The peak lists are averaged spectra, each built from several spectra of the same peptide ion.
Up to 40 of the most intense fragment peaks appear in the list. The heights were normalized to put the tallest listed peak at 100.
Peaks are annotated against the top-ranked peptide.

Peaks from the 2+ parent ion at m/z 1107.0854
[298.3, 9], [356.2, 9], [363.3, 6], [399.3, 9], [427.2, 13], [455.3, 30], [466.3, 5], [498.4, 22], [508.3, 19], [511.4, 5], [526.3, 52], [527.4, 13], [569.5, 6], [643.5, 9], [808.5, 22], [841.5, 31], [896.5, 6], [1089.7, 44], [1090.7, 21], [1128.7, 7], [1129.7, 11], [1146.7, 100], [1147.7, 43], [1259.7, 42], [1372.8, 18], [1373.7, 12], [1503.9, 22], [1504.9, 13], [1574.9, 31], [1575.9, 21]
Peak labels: 356.2 (a(5)+), 363.3 (y(3)+), 427.2 (a(6)+), 455.3 (b(6)+), 498.4 (a(7)+), 508.3 (b(7)-H2O+), 526.3 (b(7)+), 527.4 (b(7)+ iso1), 841.5 (b(10)+), 1089.7 (y(10)+), 1090.7 (y(10)+ iso1), 1128.7 (y(11)-H2O+), 1129.7 (y(11)-NH3+), 1146.7 (y(11)+), 1147.7 (y(11)+ iso1), 1259.7 (y(12)+), 1372.8 (y(13)+), 1373.7 (y(13)+ iso1), 1503.9 (y(14)+ or b(17)+), 1574.9 (y(15)+), 1575.9 (y(15)+ iso1)
Shortlist:
1. PTGGAAAIAMLIGPNAPISFESK: 90%
Formula: C99H161N25O30S; Monoisotopic mass: 2212.1562 Da; Order not shown by the fragments: P1-A6, A9-M10, P14-F20, E21-K23

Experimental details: This sample is of Zea mays origin. Precursor fragmentation: HCD. Low-resolution MS/MS; allow 0.5 m/z on fragment masses.